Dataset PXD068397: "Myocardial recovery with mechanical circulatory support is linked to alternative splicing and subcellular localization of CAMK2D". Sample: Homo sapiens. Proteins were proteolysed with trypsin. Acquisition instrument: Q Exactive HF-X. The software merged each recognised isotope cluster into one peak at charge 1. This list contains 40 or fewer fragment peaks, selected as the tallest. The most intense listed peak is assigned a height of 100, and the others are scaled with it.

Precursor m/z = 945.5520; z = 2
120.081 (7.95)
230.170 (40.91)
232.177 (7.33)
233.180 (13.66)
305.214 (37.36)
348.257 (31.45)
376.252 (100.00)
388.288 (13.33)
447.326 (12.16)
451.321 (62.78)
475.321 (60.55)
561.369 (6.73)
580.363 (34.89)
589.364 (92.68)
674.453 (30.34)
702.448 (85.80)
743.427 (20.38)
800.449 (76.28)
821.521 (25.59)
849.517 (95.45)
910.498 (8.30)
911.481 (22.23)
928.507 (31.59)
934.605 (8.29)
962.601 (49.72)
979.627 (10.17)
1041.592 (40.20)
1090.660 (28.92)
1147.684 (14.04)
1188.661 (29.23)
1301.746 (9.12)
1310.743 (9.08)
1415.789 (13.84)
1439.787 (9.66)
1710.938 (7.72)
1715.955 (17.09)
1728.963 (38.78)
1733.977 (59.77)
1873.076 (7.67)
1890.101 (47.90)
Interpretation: (+304.21)-AVNLFLQGYEK(+304.21)
Match confidence: 99%
Other possibilities: n/a
Precursor mass error: -0.7 ppm; Cleavages seen: 10 of 10; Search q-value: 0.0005; Precursor neutral mass: 1889.089 Da
Ions assigned:
| m/z | ion |
|---|---|
| 120.08 | Imm-F |
| 305.21 | tag ion |
| 348.26 | a1 |
| 376.25 | b1 |
| 447.33 | a2 |
| 451.32 | y1 |
| 475.32 | b2 |
| 561.37 | a3 |
| 580.36 | y2 |
| 589.36 | b3 |
| 674.45 | a4 |
| 702.45 | b4 |
| 743.43 | y3 |
| 800.45 | y4 |
| 821.52 | a5 |
| 849.52 | b5 |
| 910.50 | y5-H2O |
| 911.48 | y5-NH3 |
| 928.51 | y5 |
| 934.61 | a6 |
| 962.60 | b6 |
| 1041.59 | y6 |
| 1090.66 | b7 |
| 1147.68 | b8 |
| 1188.66 | y7 |
| 1301.75 | y8 |
| 1310.74 | b9 |
| 1415.79 | y9 |
| 1439.79 | b10 |
| 1890.10 | prec |